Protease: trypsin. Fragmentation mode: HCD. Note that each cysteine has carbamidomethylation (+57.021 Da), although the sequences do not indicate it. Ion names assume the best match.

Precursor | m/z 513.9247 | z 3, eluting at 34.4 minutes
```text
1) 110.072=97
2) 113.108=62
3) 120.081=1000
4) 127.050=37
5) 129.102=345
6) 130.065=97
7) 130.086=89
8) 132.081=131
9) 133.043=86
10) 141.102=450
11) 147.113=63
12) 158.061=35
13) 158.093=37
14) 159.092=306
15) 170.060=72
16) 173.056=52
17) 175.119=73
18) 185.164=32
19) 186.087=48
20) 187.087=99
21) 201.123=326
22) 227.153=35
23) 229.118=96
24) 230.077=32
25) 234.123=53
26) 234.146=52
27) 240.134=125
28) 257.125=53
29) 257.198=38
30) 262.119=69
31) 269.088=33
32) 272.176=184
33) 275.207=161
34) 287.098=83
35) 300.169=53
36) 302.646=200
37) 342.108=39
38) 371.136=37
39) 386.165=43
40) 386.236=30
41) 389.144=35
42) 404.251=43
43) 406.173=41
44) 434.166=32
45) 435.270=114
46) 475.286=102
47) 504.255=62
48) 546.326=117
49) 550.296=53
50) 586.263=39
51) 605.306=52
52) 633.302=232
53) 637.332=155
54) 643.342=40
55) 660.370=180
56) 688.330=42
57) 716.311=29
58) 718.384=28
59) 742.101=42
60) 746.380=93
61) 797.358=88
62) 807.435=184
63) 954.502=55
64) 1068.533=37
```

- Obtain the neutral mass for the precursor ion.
  1538.752 Da, the result of (m/z minus 1.00728) times 3.

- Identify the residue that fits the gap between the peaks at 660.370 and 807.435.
  The distance between the peaks is 147.065, which fits the residue mass of phenylalanine (F), 147.068.

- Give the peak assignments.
  120.08,F immonium
129.10,y1-H2O
159.09,W immonium
272.18,a2
807.44,y7
660.37,y6
275.21,y2
546.33,y5
475.29,y4
130.09,y1-NH3
287.10,int. GDN
262.12,int. NF
147.11,y1
954.50,y8
300.17,b2
257.13,int. NAA
234.12,int. NF-CO
173.06,int. GD
186.09,int. NA
386.17,int. NAAE
404.25,y3
688.33,b12-H2O^2+
643.34,y6-NH3
586.26,b5
257.20,y2-H2O
1068.53,y9
158.09,int. NA-CO
434.17,int. GDNF
230.08,int. DN
386.24,y3-H2O
716.31,b6-NH3

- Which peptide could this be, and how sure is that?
  LWGDNFFNAAEKK
ID confidence: 98%
Further peaks fit a co-eluting peptide: ARFEELCSDLFR [z=3] - y1 175.12, y3 435.27, b4 504.26, y4 550.30, b5 633.30, y5 637.33, b6 746.38, y6 797.36